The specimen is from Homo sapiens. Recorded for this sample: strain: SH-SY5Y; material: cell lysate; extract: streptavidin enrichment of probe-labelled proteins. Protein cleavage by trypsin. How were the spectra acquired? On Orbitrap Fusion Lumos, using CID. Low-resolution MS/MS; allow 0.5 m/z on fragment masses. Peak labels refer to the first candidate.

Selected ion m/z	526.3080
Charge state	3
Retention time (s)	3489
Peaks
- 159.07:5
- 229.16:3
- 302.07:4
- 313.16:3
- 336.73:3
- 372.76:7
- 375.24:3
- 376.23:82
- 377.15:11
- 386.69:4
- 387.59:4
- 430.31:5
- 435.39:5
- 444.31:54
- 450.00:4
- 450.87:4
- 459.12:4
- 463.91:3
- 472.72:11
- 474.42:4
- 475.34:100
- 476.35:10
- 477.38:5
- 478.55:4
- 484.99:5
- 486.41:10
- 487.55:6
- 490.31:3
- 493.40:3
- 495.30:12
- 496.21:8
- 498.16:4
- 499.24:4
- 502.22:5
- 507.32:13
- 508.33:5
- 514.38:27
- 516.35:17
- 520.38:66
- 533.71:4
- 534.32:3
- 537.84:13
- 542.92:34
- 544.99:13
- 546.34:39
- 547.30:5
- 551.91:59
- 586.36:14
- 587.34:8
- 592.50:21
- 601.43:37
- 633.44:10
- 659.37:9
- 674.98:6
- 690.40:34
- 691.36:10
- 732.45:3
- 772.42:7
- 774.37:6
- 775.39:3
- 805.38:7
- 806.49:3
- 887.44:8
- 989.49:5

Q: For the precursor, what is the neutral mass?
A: From (m/z − 1.00728) × 3 we get 1575.902 Da.

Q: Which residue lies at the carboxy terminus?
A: Lysine, i.e. K.

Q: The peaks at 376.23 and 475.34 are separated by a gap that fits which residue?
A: The step is 99.11; valine (V) has residue mass 99.07 and matches it.

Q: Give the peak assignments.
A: y1 (376.23), y1 isotope (377.15), b6^2+ (444.31), y2 (475.34), y2 isotope (476.35), y7-H2O^2+ (507.32), y7^2+ (516.35), prec-H2O^3+ (520.38), b8-H2O^2+ (542.92), y8^2+ (544.99), b3 (546.34), b3 isotope (547.30), b8^2+ (551.91), y3-NH3 (586.36), b9-H2O^2+ (592.50), b9^2+ (601.43), a4 (633.44), y4 (690.40), y4 isotope (691.36), b5 (774.37), b5 isotope (775.39), b6 (887.44)

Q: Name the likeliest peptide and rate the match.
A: {"(+229.16)-QMGDILSQVK(+229.16)": 0.98}

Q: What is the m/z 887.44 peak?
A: mz=887.44; ion=b6; description=the first 6 residues (QMGDIL), charge 1+

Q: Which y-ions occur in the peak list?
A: y1, y2, y4, y7 and y8.

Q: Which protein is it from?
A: Protein unc-13 homolog A (UNC13A, Q9UPW8), residues 1318 to 1327.

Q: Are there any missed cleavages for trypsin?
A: Zero.